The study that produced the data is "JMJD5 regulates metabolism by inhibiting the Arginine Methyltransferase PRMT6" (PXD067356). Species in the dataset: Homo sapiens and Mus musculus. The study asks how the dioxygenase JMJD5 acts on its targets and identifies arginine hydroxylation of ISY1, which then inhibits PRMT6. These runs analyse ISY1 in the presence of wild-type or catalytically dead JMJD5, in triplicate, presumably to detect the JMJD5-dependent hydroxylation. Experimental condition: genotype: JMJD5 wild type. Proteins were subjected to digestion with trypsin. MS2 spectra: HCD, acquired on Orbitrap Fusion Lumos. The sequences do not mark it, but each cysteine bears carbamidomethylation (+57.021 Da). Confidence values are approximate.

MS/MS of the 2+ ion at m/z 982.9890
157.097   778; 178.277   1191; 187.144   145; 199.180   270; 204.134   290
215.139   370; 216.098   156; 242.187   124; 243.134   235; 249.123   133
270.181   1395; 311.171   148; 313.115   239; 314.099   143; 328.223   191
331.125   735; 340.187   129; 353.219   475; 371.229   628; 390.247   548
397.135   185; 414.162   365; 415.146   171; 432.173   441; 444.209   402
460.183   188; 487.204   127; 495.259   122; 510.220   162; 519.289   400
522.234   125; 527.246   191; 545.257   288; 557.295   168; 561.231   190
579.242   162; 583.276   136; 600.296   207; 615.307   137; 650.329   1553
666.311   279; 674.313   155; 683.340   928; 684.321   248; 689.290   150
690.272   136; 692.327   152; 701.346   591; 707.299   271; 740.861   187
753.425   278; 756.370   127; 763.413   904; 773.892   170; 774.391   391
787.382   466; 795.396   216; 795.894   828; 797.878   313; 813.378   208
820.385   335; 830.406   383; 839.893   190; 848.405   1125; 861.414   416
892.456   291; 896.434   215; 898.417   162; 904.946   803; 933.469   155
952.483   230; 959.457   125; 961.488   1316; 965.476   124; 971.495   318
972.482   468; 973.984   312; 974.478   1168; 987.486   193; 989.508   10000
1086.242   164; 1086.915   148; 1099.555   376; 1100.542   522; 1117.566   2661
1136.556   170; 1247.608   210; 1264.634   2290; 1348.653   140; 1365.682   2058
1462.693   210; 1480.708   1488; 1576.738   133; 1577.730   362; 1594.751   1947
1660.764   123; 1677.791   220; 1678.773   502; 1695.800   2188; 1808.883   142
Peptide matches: {"[Carbamyl]-LITNDTFQPEIMERSK": "medium"}
Measured neutral mass: 1963.963 Da
Assigned peaks:
157.097 → b1
187.144 → int(IT-CO)
215.139 → int(IT)
216.098 → int(TN)
242.187 → a2
243.134 → int(EI)
249.123 → int(TF)
270.181 → b2
313.115 → int(TND-H2O)
331.125 → int(TND)
340.187 → int(PEI)
353.219 → b3-H2O
371.229 → b3
390.247 → y3
432.173 → int(TNDT)
444.209 → int(ITND)
495.259 → y8²⁺
519.289 → y4
583.276 → b5-NH3
600.296 → b5
650.329 → y5
683.340 → y11²⁺
684.321 → b6-NH3
701.346 → b6
740.861 → y12²⁺
756.370 → int(PEIMER)
763.413 → y6
797.878 → y13²⁺
830.406 → b7-H2O
839.893 → y14-NH3²⁺
892.456 → y7
896.434 → y15-NH3²⁺
904.946 → y15²⁺
971.495 → y8-H2O
972.482 → y8-NH3
973.984 → parent-H2O²⁺
974.478 → parent-NH3²⁺
989.508 → y8
1099.555 → y9-H2O
1100.542 → y9-NH3
1117.566 → y9
1247.608 → y10-NH3
1264.634 → y10
1348.653 → y11-NH3
1365.682 → y11
1462.693 → y12-H2O
1480.708 → y12
1576.738 → y13-H2O
1577.730 → y13-NH3
1594.751 → y13
1677.791 → y14-H2O
1678.773 → y14-NH3
1695.800 → y14
1808.883 → y15